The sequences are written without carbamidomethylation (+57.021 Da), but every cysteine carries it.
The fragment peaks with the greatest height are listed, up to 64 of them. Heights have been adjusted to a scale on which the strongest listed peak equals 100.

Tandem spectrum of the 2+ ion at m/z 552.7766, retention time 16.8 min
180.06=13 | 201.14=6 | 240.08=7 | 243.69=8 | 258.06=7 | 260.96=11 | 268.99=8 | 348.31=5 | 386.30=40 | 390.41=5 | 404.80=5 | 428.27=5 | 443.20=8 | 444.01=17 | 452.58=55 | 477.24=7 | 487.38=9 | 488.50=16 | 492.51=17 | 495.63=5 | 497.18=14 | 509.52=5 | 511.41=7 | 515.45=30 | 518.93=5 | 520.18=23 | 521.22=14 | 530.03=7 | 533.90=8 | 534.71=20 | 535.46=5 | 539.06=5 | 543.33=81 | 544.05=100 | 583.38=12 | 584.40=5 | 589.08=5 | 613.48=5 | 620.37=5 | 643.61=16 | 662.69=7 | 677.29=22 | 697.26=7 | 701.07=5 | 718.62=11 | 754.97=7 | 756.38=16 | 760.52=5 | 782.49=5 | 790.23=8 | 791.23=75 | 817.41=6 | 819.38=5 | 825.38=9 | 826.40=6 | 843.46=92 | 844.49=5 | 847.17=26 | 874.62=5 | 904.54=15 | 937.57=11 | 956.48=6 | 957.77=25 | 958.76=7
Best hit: SLLNGQCGGAK (likely); alternatively SLINGQCGGAK (unlikely)
Measured neutral mass: 1103.539 Da
Explained peaks (best match): b4 (428.27); y9²⁺ (452.58); y5 (492.51); y10²⁺ (509.52); p-H2O²⁺ (544.05); b6 (613.48); y6 (620.37); y7 (677.29); b7-NH3 (756.38); y8 (791.23); y9 (904.54)

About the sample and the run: The study covers Acetobacterium wieringae and Anaerotignum neopropionicum DSM 3847. Conditions of this sample: strain: Acetobacterium wieringae strain JM + Anaerotignum neopropionicum DSM 3847; material: cell pellet; treatment: carbon monoxide with 20 mM acetate; medium: basal medium with 1 mM formate, 0.1 g/L yeast extract, 20 mM acetate, CO/N2/CO2 (50:30:20) headspace; time: day 15; extract: SDS lysate, in-gel trypsin digest; fraction: gel slice 3. Proteins were cut into peptides with trypsin. Instrument: LTQ Orbitrap (fragmentation by CID). Fragments were measured at unit resolution, so match them within 0.5 m/z.